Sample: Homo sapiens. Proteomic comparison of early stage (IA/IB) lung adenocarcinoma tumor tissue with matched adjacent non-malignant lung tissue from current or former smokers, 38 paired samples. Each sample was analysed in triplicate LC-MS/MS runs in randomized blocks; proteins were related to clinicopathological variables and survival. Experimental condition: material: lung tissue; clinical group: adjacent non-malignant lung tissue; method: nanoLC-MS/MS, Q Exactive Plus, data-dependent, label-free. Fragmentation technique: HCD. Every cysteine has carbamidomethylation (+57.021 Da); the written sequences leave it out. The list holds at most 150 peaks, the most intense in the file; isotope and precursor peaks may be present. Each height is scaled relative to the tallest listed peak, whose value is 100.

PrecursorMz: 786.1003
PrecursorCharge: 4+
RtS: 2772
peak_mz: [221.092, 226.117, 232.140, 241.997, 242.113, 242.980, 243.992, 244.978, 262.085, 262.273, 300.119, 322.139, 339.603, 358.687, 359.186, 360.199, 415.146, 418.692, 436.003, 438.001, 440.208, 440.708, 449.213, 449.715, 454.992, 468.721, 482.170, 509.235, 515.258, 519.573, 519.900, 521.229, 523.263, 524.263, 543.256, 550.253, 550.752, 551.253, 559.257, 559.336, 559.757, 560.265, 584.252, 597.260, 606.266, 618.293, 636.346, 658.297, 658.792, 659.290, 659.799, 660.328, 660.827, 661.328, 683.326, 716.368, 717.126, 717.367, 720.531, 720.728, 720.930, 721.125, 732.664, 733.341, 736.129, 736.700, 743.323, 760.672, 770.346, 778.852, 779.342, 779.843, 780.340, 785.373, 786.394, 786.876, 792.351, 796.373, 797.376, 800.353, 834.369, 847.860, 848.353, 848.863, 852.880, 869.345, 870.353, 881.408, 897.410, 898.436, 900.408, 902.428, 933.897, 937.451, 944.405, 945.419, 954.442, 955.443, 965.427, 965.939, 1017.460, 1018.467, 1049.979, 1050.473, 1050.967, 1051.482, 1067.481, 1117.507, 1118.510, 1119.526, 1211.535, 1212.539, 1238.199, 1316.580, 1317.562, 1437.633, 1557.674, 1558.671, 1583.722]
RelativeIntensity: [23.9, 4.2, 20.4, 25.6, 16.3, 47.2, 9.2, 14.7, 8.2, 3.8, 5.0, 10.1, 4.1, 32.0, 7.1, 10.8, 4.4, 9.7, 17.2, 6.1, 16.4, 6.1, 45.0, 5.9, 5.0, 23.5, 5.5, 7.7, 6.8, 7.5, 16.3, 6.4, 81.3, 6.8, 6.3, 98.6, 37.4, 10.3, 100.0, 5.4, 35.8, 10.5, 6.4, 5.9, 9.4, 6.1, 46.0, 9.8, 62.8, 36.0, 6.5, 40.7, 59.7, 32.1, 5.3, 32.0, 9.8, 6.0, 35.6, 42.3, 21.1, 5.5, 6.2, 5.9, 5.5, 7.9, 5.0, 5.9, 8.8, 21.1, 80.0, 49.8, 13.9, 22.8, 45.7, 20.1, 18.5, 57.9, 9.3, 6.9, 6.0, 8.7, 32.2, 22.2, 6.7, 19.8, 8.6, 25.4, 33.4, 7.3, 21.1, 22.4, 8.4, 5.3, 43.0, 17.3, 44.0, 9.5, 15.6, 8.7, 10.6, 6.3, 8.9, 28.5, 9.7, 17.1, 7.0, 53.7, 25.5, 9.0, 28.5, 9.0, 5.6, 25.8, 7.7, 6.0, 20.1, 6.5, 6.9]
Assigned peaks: {"232.140": "y2", "360.199": "y3", "523.263": "y4", "636.346": "y5", "796.373": "y6", "449.213": "y7++", "954.442": "y8", "1117.507": "y9", "559.257": "y9++", "262.085": "b2", "779.342": "y6-NH3", "440.208": "y7-H2O++", "468.721": "y8-H2O++", "550.253": "y9-H2O++", "221.092": "int YG", "322.139": "int YGT", "482.170": "int YGTC", "440.708": "y7-H2O++ M+1", "449.715": "y7++ M+1", "524.263": "y4 M+1", "550.752": "y9-H2O++ M+1", "551.253": "y9-H2O++ M+2", "559.757": "y9++ M+1", "780.340": "y6-NH3 M+1", "797.376": "y6 M+1", "955.443": "y8 M+1", "1118.510": "y9 M+1"}
Hits:
1) (carb)-M(ox)ACYCRIPACIAGERRYGTCIYQGR | very likely, 90%
Formula: C129H205N43O39S5
Precursor error: -8.3 ppm
Matched intensity: 38%
Bond coverage: 9 of 24
From protein: Neutrophil defensin 1 (DEFA1, P59665)
Protein positions: 64-88
Organism: Homo sapiens
Neutral mass: 3140.372 Da
Order taken from the database: M1-A2, C3-R16, G24-R25